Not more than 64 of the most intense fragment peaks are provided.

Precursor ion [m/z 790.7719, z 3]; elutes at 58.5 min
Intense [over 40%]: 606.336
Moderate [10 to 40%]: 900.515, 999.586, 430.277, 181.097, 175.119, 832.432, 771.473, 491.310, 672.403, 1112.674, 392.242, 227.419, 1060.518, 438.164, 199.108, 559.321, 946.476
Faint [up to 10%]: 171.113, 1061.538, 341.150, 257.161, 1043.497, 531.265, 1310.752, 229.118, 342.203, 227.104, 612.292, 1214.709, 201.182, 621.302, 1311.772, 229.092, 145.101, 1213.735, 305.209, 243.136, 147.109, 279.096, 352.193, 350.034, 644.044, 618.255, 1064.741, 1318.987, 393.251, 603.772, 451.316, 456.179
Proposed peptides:
1. (+304.21)-SVDPENNPTLVEVLEGVVR [0.90]
Formula: C96[13C]7H172N27[15N]O35; Mass error: +8.2 ppm; Cleavages seen: 15 of 18; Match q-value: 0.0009
Peak annotations:
m/z 171.11: internal-PT-CO
m/z 175.12: y(1)+
m/z 181.10: internal-PT-H2O
m/z 199.11: internal-PT
m/z 227.10: internal-PE
m/z 229.09: internal-NN
m/z 229.12: internal-VE
m/z 243.14: internal-LE
m/z 257.16: y(2)-NH3+
m/z 342.20: internal-LVE
m/z 392.24: b(1)+
m/z 430.28: y(4)+
m/z 491.31: b(2)+
m/z 559.32: y(5)+
m/z 606.34: b(3)+
m/z 672.40: y(6)+
m/z 771.47: y(7)+
m/z 832.43: b(5)+
m/z 900.52: y(8)+
m/z 946.48: b(6)+
m/z 999.59: y(9)+
m/z 1043.50: b(7)-NH3+
m/z 1060.52: b(7)+
m/z 1112.67: y(10)+
m/z 1213.74: y(11)+
m/z 1310.75: y(12)+

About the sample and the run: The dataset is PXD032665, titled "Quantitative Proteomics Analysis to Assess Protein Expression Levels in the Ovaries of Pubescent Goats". The sample comes from Capra hircus. Recorded for this sample: strain: Anhui white goat; material: ovary; itraq mix: prepubertal and pubertal ovaries. Protein digestion was performed with trypsin. The peptides were measured on Q Exactive HF.